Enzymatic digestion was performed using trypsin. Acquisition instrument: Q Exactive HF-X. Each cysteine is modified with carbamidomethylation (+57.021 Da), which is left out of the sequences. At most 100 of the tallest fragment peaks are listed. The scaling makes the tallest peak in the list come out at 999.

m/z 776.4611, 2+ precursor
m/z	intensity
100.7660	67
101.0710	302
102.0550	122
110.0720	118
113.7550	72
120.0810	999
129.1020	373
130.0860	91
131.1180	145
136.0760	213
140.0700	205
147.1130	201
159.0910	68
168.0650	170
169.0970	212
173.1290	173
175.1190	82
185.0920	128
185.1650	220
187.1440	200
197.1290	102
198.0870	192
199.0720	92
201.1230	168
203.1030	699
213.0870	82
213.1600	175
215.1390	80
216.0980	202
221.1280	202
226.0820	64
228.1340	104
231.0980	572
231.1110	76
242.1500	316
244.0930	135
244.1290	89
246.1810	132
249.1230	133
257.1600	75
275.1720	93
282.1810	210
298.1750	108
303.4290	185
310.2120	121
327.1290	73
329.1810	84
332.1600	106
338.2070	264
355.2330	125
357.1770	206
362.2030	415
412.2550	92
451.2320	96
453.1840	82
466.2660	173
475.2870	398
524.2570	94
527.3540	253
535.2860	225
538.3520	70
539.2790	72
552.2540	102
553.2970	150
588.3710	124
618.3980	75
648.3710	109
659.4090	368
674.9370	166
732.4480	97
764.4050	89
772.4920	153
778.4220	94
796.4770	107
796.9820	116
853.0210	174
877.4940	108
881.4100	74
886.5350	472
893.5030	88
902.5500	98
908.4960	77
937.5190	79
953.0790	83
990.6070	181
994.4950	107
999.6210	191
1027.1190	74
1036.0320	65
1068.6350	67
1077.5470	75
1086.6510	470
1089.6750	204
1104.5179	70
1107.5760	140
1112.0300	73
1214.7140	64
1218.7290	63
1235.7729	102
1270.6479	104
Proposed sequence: (pyro)-QILQSINIAILSQK
Conf.: confident, 99%
Alternative assignments: none found
Molecular formula: C70H122N18O21; Monoisotopic mass: 1550.9032 Da; Precursor mass error: +2.9 ppm; Backbone bonds with an ion: 11 of 13; Observed mass: 1550.908 Da
Assignments:
886.54	y(8)
1086.65	y(10)
362.20	y(3)
475.29	y(4)
129.10	y(1)-H2O
659.41	y(6)
101.07	imm. Q
338.21	b(3)
535.29	b(5)-H2O
147.11	y(1)
999.62	y(9)
466.27	b(4)
772.49	y(7)
553.30	b(5)
355.23	int. ILQ
588.37	y(5)
310.21	a(3)
648.37	b(6)-H2O
197.13	a(2)
275.17	y(2)
412.26	int. INIA
130.09	y(1)-NH3
893.50	b(8)
329.18	int. LQS
257.16	y(2)-H2O
1068.64	y(10)-H2O
1214.71	y(11)